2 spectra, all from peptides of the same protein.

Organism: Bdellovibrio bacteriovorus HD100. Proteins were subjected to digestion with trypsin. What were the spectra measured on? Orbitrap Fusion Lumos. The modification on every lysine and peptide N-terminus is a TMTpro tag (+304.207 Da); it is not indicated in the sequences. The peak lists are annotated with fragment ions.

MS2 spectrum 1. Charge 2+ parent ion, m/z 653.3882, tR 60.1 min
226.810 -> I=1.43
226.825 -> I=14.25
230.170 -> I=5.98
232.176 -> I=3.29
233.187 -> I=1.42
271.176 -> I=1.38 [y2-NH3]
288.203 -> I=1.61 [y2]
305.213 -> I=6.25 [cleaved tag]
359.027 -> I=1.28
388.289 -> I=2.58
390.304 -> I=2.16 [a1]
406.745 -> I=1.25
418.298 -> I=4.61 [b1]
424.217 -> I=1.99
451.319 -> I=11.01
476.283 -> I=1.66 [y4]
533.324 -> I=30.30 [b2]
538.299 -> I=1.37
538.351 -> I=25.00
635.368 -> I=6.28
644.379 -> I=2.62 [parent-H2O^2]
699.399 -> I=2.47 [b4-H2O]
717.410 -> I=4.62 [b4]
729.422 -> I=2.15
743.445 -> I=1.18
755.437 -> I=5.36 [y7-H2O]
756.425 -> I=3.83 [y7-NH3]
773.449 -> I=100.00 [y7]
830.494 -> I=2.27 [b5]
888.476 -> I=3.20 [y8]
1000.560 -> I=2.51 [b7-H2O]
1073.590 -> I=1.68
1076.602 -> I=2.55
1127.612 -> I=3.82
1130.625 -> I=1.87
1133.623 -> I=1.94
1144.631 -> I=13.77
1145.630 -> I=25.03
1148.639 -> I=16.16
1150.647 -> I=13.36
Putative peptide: IDPSISTIR
Confidence in the match: high, 99%

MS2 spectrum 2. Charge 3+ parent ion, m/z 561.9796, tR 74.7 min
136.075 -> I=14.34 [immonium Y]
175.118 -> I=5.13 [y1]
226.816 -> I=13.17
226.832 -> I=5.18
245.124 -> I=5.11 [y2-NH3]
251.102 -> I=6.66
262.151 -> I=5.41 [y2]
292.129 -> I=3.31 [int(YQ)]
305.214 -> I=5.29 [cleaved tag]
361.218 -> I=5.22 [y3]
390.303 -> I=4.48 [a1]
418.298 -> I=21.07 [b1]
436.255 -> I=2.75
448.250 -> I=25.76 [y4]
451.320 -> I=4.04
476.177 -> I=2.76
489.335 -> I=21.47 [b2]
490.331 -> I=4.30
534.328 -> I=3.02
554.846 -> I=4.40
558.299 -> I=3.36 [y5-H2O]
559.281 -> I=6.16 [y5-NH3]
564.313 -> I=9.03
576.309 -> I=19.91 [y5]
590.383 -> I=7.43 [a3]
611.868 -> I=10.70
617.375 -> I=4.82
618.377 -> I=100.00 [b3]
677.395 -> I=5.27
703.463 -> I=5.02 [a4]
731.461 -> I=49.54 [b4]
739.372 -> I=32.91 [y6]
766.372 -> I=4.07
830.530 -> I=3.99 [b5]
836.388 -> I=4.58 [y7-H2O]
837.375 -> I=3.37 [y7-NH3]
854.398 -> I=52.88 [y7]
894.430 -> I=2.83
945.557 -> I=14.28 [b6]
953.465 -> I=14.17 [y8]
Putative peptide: LAELVDYQSVSR
Confidence in the match: high, 99%

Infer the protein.
Uncharacterized protein (Bd0221, Q6MR77).

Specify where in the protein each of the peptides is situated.
LAELVDYQSVSR (91-102), IDPSISTIR (198-206).

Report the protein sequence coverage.
Of the 417 residues in the protein, the peptides cover 21, or 5%.